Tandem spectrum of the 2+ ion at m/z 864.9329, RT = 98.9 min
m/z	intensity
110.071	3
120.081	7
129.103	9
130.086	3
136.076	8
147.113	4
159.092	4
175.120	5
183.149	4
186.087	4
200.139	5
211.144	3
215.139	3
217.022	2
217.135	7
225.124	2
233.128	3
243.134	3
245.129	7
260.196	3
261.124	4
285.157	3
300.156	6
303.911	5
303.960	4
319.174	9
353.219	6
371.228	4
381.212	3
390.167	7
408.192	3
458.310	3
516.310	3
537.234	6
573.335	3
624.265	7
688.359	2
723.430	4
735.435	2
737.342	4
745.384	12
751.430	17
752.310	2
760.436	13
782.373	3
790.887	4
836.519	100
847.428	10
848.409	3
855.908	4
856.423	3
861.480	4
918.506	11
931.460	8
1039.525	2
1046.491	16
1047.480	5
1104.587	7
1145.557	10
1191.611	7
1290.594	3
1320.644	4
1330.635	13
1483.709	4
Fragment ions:
- y1, 175.120
- y4, 458.310
- y5, 573.335
- y6, 688.359
- y7, 745.384
- y8, 931.460
- y9, 1046.491
- y10, 1145.557
- y12, 1330.635
- b2, 243.134
- b3, 300.156
- b2-H2O, 225.124
- b4-H2O, 381.212
- a2, 215.139
- p-NH3++, 856.423
- internal VGQ, 285.157
- immonium W, 159.092
Match: ELGVGQVDWGDDLGLR, probability 0.99
Modifications: none; Formula: C75H117N21O26; Species: Mus musculus; Order not shown by the fragments: E1-L2, G5-Q6, L13-L15

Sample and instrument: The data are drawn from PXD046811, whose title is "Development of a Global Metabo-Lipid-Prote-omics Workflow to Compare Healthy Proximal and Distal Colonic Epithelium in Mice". Species sampled: Mus musculus. Experimental condition: genotype: wild type; health: healthy. The digest was prepared with trypsin. Mass spectrometer: Q Exactive HF-X. Fragmentation method: HCD.